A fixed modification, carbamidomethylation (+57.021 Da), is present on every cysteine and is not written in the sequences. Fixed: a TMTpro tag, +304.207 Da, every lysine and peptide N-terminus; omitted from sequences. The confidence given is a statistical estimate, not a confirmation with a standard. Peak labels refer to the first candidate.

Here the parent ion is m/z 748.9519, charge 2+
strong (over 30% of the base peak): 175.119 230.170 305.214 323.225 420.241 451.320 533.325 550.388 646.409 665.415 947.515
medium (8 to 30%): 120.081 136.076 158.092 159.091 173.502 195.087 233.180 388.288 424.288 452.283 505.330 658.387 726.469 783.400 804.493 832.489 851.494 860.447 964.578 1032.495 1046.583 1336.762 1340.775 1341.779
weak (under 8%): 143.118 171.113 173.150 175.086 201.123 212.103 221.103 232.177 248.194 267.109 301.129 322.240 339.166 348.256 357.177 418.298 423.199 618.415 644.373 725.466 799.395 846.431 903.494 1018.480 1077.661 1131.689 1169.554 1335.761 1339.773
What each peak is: 159.091 immonium W, 305.214 cleaved tag, 420.241 b1, 451.320 y1, 505.330 a2, 533.325 b2, 550.388 y2, 618.415 a3, 646.409 b3, 665.415 y3, 804.493 a4, 832.489 b4, 851.494 y4, 947.515 b5, 964.578 y5, 1046.583 b6, 1077.661 y6
Possible peptides:
1) DILWDVK, very high
PTMs: only the fixed ones
Chemical formula: C58[13C]14H115N11[15N]4O18
Backbone bonds with an ion: 6 of 6
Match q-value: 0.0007
Precursor neutral mass: 1495.889 Da
Stretches of unproven order: none

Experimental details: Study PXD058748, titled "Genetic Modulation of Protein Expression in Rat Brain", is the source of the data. Organism(s): Rattus norvegicus. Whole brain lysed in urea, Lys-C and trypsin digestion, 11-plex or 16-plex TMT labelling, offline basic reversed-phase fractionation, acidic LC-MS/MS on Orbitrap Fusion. The sample: material: whole brain. The peptides result from digestion with trypsin. The mass spectrometer used was Orbitrap Fusion, with HCD as the fragmentation method.